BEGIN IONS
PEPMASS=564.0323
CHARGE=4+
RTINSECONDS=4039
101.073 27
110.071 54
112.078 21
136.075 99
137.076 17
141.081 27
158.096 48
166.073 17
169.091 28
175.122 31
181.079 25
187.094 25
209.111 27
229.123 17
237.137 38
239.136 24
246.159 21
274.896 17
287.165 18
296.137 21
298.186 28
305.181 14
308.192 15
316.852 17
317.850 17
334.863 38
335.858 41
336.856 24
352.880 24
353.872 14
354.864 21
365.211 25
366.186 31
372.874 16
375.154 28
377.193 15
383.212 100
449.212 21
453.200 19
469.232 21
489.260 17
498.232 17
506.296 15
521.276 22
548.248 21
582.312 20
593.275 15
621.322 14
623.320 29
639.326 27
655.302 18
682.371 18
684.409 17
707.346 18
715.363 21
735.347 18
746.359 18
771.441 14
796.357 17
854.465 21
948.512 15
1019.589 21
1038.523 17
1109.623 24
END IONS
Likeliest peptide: NAFRPHTVDELYQALDHAR (very likely, 90%)
Mods: none; Theoretical neutral mass: 2252.1087 Da; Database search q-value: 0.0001; Source protein: 1,4-dihydroxy-2-naphthoyl-CoA synthase (menB, Q8NT47); Measured neutral mass: 2252.100 Da
Fragment annotation:
mz,ion
101.073,imm(Q)
110.071,imm(H)
136.075,imm(Y)
158.096,a_2
175.122,y_1
246.159,y_2
366.186,y_3-17
383.212,y_3
489.260,b_4
682.371,y_6
715.363,y_12^2+
1038.523,b_9

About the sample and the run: The sample is from Corynebacterium glutamicum ATCC 13032. Experimental condition: strain: ATCC 13032; genotype: wild type; material: cells; medium: glucose minimal medium; time: late exponential phase; treatment: regular iron; dose: 36 µM iron. Digestion: trypsin. Measurements were performed with TripleTOF 6600 as the instrument.